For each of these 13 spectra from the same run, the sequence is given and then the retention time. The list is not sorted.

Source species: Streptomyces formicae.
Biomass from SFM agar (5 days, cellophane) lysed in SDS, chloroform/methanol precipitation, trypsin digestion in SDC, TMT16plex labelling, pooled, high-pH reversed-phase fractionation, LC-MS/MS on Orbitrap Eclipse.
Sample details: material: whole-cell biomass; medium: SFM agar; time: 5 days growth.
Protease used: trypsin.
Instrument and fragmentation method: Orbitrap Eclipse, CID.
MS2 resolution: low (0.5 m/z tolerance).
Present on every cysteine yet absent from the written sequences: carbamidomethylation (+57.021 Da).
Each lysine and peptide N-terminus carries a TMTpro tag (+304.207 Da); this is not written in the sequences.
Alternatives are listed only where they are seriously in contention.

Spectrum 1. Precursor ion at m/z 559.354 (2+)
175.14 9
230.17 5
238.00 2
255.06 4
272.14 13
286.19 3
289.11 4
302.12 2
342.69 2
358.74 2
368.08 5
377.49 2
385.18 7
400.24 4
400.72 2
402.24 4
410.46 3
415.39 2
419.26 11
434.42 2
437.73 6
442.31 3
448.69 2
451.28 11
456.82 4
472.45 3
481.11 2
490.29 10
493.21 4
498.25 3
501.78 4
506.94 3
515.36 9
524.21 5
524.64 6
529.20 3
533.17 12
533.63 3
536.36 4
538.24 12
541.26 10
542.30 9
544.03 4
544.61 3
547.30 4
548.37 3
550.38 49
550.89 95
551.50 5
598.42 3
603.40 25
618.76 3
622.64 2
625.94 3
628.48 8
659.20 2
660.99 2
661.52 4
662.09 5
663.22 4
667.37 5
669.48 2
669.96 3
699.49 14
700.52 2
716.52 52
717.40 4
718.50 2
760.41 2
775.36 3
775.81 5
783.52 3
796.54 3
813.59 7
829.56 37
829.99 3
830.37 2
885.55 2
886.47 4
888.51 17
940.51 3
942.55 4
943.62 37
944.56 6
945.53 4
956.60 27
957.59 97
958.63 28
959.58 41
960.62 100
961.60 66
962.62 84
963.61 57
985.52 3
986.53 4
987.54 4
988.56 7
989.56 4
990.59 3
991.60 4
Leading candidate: NALLINR, 0.99
Assigned peaks:
y1: 175.14
y2-NH3: 272.14
y2: 289.11
y3: 402.24
b1: 419.26
b2: 490.29
y4: 515.36
parent-H2O 2+: 550.38
b3: 603.40
y5: 628.48
y6: 699.49
y6 13C: 700.52
b4: 716.52
b4 13C: 717.40
b5: 829.56
b6: 943.62
b6 13C: 944.56
RT: 59.9 min

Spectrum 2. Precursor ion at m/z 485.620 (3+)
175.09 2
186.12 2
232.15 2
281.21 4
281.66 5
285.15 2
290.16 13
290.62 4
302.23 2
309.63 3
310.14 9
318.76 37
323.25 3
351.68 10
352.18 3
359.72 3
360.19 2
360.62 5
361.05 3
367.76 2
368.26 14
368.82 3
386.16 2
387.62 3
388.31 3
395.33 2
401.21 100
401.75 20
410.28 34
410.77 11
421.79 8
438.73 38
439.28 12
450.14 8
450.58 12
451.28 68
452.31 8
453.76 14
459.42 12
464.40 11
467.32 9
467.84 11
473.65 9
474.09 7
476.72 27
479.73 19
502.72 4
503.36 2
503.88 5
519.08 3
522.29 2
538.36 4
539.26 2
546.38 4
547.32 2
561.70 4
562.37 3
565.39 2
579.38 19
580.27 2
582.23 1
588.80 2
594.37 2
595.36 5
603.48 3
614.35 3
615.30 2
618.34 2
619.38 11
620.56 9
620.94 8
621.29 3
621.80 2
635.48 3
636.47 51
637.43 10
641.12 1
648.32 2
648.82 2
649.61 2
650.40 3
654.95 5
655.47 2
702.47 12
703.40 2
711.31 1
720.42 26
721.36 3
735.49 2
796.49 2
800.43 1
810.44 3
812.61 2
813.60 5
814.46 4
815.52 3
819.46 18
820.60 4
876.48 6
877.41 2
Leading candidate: AGDATVGQK, 0.99
Assigned peaks:
y2 2+: 290.16
b4 2+: 310.14
y3 2+: 318.76
b5-H2O 2+: 351.68
y4 2+: 368.26
b6-H2O 2+: 401.21
b6 2+: 410.28
b7 2+: 438.73
y1: 451.28
y1 13C: 452.31
parent-H2O 3+: 479.73
y2-NH3: 562.37
y2: 579.38
y2 13C: 580.27
b4: 619.38
y3: 636.47
y3 13C: 637.43
b5: 720.42
b5 13C: 721.36
y4: 735.49
b6: 819.46
b6 13C: 820.60
b7: 876.48
b7 13C: 877.41
RT: 44.9 min

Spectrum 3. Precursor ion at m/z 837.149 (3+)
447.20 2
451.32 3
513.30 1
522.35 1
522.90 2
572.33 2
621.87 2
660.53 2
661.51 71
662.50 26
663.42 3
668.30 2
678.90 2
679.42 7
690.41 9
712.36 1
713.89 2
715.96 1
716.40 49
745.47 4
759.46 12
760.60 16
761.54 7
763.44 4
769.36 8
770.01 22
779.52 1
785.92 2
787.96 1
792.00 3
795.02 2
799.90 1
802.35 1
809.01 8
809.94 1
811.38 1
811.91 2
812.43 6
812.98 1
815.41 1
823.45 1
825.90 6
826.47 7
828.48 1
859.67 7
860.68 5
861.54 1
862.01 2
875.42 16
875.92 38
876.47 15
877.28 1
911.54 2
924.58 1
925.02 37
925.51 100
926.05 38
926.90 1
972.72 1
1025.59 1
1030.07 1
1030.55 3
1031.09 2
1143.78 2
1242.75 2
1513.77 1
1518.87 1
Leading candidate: HNVDAAIYFSDIVVPLK, 0.99
Assigned peaks:
y1: 451.32
y3: 661.51
y3 13C: 662.50
y4: 760.60
y4 13C: 761.54
b11 2+: 769.36
y5: 859.67
y5 13C: 860.68
b13 2+: 875.92
b14 2+: 925.02
RT: 95.2 min

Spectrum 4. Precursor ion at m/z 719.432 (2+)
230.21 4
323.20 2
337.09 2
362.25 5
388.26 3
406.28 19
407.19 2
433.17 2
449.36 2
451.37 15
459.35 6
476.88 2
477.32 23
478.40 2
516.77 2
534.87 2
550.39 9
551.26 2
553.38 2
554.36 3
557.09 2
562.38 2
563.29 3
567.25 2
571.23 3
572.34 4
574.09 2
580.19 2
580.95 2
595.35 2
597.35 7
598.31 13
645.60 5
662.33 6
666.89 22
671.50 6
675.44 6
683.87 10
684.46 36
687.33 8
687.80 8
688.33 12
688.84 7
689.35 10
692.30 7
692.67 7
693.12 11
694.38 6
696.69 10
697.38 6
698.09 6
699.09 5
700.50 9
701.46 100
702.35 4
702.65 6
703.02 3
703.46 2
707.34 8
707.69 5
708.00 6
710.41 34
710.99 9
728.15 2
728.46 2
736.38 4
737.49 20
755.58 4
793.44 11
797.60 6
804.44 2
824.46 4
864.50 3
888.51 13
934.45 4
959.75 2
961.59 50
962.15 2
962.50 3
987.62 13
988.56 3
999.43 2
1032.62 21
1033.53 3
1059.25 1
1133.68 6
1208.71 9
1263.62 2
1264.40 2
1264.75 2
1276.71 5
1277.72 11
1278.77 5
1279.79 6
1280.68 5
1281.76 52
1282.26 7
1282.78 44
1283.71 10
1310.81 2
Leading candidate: TAPAGGEVK, 0.99
Assigned peaks:
b1: 406.28
b1 13C: 407.19
a2: 449.36
y1: 451.37
b2-H2O: 459.35
b2: 477.32
b2 13C: 478.40
y2: 550.39
y2 13C: 551.26
y3-NH3: 662.33
b5-H2O: 684.46
parent-H2O 2+: 710.41
y4: 736.38
y5: 793.44
y6: 864.50
b7: 888.51
y7: 961.59
b8: 987.62
b8 13C: 988.56
y8: 1032.62
y8 13C: 1033.53
RT: 46.6 min

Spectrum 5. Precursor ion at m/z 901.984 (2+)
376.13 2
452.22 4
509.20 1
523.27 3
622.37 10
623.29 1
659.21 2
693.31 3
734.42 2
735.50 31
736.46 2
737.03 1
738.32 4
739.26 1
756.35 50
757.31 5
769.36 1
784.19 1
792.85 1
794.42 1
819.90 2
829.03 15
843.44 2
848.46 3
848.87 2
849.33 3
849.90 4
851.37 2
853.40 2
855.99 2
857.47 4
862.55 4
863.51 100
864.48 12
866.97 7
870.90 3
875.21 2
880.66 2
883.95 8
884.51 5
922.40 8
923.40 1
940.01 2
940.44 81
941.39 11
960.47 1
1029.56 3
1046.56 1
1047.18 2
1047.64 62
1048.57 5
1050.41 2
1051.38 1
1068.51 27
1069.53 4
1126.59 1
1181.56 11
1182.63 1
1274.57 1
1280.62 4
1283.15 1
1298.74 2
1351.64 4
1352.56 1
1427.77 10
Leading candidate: FAVLQPSPPGEQTGA, 0.99
Assigned peaks:
y4: 376.13
b1: 452.22
b2: 523.27
b3: 622.37
b3 13C: 623.29
b4: 735.50
b4 13C: 736.46
y8-H2O: 738.32
y8: 756.35
y8 13C: 757.31
b5: 863.51
b5 13C: 864.48
y10-H2O: 922.40
y10: 940.44
y10 13C: 941.39
b7-H2O: 1029.56
b7: 1047.64
b7 13C: 1048.57
y11-H2O: 1050.41
y11: 1068.51
y11 13C: 1069.53
y12: 1181.56
y12 13C: 1182.63
b10: 1298.74
y14: 1351.64
y14 13C: 1352.56
b11: 1427.77
RT: 78.6 min

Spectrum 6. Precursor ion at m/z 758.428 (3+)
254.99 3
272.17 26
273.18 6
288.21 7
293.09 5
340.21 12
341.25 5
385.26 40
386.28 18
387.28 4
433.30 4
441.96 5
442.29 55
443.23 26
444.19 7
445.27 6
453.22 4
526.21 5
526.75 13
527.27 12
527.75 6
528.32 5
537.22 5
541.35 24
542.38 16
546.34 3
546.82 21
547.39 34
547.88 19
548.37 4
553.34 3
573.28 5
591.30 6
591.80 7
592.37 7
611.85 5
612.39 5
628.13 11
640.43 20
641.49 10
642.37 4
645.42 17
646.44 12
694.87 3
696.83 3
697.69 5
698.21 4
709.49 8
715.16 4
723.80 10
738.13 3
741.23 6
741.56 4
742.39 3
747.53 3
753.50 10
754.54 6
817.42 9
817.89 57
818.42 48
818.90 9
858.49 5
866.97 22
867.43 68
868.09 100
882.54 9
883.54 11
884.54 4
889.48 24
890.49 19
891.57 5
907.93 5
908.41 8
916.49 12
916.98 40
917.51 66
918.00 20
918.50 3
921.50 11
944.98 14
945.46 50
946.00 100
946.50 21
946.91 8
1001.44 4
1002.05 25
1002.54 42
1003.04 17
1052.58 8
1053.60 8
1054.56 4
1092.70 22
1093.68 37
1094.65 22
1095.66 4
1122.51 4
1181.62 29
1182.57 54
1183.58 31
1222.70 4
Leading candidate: QLVDEYEPIEIVVGLPR, 0.99
Assigned peaks:
y2: 272.17
y3: 385.26
b1: 433.30
y8 2+: 441.96
y4: 442.29
b6 2+: 526.75
y5: 541.35
b2: 546.34
y10 2+: 546.82
y6: 640.43
y6 13C: 641.49
b3: 645.42
y7: 753.50
y7 13C: 754.54
b11 2+: 817.89
b12 2+: 867.43
y8: 882.54
b5: 889.48
b13 2+: 916.98
y16 2+: 921.50
b14 2+: 945.46
b15 2+: 1002.05
b6: 1052.58
y10: 1092.70
b7: 1181.62
RT: 100.1 min

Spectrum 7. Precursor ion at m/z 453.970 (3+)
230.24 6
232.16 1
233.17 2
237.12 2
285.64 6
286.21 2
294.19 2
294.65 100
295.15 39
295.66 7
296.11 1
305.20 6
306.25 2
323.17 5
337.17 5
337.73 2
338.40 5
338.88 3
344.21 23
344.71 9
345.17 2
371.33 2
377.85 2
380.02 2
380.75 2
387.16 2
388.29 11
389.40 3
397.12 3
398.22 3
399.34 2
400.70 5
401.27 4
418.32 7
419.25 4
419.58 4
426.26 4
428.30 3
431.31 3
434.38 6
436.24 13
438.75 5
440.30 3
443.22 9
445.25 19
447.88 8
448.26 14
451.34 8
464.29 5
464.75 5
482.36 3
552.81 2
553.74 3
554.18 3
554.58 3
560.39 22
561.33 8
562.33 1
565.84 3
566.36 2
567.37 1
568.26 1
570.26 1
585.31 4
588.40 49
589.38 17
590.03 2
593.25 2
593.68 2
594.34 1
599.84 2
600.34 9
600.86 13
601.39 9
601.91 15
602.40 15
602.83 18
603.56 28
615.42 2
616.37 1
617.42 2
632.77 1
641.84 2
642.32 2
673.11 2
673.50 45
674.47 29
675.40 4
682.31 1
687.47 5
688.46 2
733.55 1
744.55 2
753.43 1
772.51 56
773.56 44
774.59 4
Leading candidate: IAALVHK, 0.99
Assigned peaks:
y2 2+: 294.65
y3 2+: 344.21
b1: 418.32
y5 2+: 436.24
parent-H2O 3+: 448.26
y1: 451.34
b3: 560.39
b3 13C: 561.33
y2: 588.40
y2 13C: 589.38
b4: 673.50
y3: 687.47
y3 13C: 688.46
b5: 772.51
RT: 64.7 min

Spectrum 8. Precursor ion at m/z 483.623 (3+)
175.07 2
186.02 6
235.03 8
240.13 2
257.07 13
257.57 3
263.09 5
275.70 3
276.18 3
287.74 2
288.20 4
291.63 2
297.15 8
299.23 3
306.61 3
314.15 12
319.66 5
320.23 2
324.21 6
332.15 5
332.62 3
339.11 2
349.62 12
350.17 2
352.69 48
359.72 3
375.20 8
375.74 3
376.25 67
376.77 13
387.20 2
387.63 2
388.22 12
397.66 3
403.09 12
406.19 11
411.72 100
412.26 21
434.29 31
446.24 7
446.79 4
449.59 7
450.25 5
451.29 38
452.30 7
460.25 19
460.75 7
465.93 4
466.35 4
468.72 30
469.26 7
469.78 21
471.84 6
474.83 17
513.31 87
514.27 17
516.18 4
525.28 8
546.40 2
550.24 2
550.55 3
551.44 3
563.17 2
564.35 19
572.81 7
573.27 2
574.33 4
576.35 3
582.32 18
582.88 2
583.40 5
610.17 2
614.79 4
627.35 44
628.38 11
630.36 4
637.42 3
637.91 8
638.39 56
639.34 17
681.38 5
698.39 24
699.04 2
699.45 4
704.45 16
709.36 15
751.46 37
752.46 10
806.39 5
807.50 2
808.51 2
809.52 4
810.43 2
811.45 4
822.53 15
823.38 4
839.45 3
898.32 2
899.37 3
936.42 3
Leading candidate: YGLLANPQLR, 0.99
Assigned peaks:
y1: 175.07
y4 2+: 257.07
y2: 288.20
y5 2+: 314.15
y6 2+: 349.62
b4 2+: 376.25
y7 2+: 406.19
b5 2+: 411.72
b6 2+: 468.72
y4: 513.31
y4 13C: 514.27
b2: 525.28
y5: 627.35
y5 13C: 628.38
b9 2+: 637.91
b3: 638.39
b3 13C: 639.34
y6: 698.39
b4: 751.46
b4 13C: 752.46
y7: 811.45
b5: 822.53
b5 13C: 823.38
RT: 72.5 min

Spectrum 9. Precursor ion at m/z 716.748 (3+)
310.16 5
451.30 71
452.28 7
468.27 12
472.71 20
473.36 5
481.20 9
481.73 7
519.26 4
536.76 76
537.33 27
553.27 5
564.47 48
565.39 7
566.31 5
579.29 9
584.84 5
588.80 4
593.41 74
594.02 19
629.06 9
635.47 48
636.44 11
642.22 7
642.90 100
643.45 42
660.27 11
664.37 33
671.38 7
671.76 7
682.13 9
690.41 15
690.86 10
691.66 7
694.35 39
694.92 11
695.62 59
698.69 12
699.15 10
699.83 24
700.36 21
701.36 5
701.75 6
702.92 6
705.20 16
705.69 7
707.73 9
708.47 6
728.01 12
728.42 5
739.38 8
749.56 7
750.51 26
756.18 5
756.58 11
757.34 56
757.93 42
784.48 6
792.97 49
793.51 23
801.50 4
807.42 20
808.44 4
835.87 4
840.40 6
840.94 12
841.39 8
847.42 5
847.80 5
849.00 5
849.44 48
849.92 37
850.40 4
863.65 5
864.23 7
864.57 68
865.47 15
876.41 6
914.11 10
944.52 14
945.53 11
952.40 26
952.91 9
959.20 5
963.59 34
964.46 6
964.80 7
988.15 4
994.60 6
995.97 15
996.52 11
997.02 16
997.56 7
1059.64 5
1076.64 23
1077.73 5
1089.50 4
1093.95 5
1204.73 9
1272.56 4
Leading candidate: YPELHQLVNDALK, 0.99
Assigned peaks:
y1: 451.30
y1 13C: 452.28
b1: 468.27
b5 2+: 472.71
b6 2+: 536.76
y2: 564.47
b7 2+: 593.41
y3: 635.47
y3 13C: 636.44
b8 2+: 642.90
y9 2+: 671.38
b9-H2O 2+: 690.86
b3: 694.35
b9 2+: 699.83
y10 2+: 728.01
y4: 750.51
b10 2+: 757.34
b4: 807.42
b4 13C: 808.44
b12 2+: 849.44
y5: 864.57
y5 13C: 865.47
b5: 944.52
b5 13C: 945.53
y6: 963.59
y6 13C: 964.46
y7-NH3: 1059.64
y7: 1076.64
y7 13C: 1077.73
y8: 1204.73
RT: 84.6 min

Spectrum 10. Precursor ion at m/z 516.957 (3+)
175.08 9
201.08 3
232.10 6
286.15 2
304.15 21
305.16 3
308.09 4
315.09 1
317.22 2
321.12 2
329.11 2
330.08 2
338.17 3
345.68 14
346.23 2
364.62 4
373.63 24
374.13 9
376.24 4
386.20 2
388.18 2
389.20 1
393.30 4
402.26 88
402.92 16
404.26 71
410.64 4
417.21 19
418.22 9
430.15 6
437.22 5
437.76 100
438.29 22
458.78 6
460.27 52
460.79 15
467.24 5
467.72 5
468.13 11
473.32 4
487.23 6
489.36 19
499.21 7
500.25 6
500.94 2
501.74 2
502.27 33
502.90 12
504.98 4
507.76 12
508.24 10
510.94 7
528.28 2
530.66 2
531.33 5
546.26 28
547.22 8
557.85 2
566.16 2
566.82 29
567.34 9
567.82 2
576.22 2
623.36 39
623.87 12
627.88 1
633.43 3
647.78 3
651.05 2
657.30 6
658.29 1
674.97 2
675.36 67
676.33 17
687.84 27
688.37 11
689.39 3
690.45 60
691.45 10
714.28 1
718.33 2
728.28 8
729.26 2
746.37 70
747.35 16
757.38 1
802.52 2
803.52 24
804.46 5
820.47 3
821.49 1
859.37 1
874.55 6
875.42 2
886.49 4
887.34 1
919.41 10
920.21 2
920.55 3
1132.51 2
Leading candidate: LASGGLAEEIER, 0.99
Assigned peaks:
y1: 175.08
y2: 304.15
y5 2+: 338.17
b5 2+: 345.68
y6 2+: 373.63
b6-H2O 2+: 393.30
b6 2+: 402.26
y3: 417.21
y7 2+: 430.15
b7 2+: 437.76
y8 2+: 458.78
y9 2+: 487.23
b2: 489.36
b8 2+: 502.27
y4: 546.26
y4 13C: 547.22
b10 2+: 623.36
b4: 633.43
y5-H2O: 657.30
y5-H2O 13C: 658.29
y5: 675.36
y5 13C: 676.33
b11 2+: 687.84
b5: 690.45
b5 13C: 691.45
y6: 746.37
y6 13C: 747.35
b6: 803.52
b6 13C: 804.46
b7: 874.55
b7 13C: 875.42
RT: 67.0 min

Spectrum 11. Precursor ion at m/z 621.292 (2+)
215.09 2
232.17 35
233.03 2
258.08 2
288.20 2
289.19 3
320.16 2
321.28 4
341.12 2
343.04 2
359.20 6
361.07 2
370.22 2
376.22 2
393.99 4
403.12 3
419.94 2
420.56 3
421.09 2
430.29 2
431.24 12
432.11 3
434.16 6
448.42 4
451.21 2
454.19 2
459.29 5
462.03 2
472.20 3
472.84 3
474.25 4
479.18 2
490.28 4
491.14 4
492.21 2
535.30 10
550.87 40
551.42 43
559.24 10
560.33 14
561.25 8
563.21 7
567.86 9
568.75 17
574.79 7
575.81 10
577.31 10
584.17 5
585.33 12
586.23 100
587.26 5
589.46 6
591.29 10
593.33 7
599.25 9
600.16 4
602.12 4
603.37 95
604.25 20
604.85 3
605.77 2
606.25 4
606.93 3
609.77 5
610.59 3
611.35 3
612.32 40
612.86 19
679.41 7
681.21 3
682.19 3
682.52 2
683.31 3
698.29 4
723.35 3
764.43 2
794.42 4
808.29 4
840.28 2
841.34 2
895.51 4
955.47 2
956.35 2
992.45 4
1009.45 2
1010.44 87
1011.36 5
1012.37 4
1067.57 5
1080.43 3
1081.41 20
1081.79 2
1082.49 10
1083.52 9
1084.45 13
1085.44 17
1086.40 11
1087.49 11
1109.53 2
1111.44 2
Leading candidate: EECATDGR, 0.99
Assigned peaks:
y2-NH3: 215.09
y2: 232.17
y4-H2O: 430.29
y4-NH3: 431.24
y4-NH3 13C: 432.11
b1: 434.16
a2: 535.30
b2: 563.21
parent-H2O 2+: 612.32
y6: 679.41
b3: 723.35
b4: 794.42
y7: 808.29
b5: 895.51
b6-H2O: 992.45
b6: 1010.44
b6 13C: 1011.36
b7: 1067.57
RT: 28.1 min

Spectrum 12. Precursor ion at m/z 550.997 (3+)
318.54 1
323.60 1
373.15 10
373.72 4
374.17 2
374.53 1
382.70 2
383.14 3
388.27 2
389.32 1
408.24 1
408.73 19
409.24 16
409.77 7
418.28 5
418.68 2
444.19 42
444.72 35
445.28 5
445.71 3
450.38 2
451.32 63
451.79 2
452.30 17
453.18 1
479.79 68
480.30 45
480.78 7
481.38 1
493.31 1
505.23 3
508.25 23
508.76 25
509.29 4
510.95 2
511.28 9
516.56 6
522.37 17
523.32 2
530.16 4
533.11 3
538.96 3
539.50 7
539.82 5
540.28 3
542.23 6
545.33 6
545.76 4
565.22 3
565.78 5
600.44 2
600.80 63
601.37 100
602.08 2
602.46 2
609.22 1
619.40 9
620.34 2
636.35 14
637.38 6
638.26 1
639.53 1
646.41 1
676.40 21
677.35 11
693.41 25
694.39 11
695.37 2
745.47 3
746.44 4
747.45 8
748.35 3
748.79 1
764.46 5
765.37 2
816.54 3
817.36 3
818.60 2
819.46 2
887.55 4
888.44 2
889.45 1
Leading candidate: GAVNVAAAGNAK, 0.99
Assigned peaks:
b6 2+: 408.73
y6 2+: 418.28
b7 2+: 444.19
y1: 451.32
b8 2+: 479.79
b9 2+: 508.76
y2: 522.37
y2 13C: 523.32
b11 2+: 600.80
y3-NH3: 619.40
y3-NH3 13C: 620.34
y3: 636.35
y3 13C: 637.38
y4-NH3: 676.40
y4-NH3 13C: 677.35
y4: 693.41
y4 13C: 694.39
b5: 745.47
y5: 764.46
y5 13C: 765.37
b6: 816.54
b7: 887.55
b7 13C: 888.44
RT: 52.2 min

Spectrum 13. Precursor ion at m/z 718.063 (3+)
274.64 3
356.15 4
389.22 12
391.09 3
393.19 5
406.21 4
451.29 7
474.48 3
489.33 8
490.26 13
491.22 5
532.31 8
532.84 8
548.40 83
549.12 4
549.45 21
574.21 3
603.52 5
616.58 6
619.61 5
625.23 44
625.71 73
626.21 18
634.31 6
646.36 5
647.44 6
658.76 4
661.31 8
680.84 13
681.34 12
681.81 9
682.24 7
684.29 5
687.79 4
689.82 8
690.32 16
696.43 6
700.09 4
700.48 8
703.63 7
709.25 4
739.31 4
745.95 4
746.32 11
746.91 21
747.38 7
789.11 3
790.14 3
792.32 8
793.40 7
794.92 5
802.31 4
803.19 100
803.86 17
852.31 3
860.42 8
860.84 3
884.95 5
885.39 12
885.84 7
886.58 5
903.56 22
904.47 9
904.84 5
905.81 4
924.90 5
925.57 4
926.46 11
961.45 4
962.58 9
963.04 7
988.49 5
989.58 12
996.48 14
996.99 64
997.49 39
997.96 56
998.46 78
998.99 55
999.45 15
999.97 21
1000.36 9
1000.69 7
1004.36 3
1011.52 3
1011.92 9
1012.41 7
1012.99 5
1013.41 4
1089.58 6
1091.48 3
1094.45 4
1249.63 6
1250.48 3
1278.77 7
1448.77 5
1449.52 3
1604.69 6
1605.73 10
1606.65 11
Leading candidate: ETAADRDADELLPK, 0.99
Assigned peaks:
a1: 406.21
y1: 451.29
b7 2+: 532.31
y2: 548.40
b9 2+: 625.71
y3: 661.31
y9 2+ or b10-H2O 2+: 680.84
b10 2+: 690.32
b11 2+: 746.32
b5: 792.32
b12 2+: 803.19
y13 2+: 860.42
y5: 903.56
y5 13C: 904.47
y7: 1089.58
b9: 1249.63
b9 13C: 1250.48
b12: 1604.69
RT: 60.7 min